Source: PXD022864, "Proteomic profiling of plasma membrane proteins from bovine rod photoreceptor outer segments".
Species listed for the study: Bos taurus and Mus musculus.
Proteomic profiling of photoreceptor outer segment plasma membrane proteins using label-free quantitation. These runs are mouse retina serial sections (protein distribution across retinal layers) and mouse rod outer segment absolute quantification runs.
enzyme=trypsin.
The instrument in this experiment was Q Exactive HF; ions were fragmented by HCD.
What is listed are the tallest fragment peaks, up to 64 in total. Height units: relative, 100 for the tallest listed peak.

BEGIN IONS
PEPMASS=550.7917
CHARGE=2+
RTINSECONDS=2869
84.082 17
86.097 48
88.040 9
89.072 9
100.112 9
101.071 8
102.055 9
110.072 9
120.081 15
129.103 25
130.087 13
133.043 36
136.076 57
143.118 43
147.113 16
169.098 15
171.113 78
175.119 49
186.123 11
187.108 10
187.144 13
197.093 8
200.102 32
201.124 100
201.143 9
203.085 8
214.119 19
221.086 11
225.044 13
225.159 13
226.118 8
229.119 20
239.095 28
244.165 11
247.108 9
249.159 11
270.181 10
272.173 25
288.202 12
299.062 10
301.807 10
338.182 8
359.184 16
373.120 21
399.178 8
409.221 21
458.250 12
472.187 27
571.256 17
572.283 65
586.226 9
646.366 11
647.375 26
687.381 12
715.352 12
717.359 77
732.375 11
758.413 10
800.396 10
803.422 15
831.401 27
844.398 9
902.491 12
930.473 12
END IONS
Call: VAVNPC[Carbamidomethyl]DVVK (70%)
Identified fragments:
b2+ 171.113
y6+ 717.359
a2+ 143.118
C(cam) immonium 133.043
internal PC[Carbamidomethyl]DV 472.187
y7+ 831.401
y1-H2O+ 129.103
internal PC[Carbamidomethyl]D 373.120
internal PC[Carbamidomethyl]DVV 571.256
K-NH3 immonium 84.082
y1+ 147.113
y6++ 359.184
y1-NH3+ 130.087
y8+ 930.473
b3+ 270.181
D immonium 88.040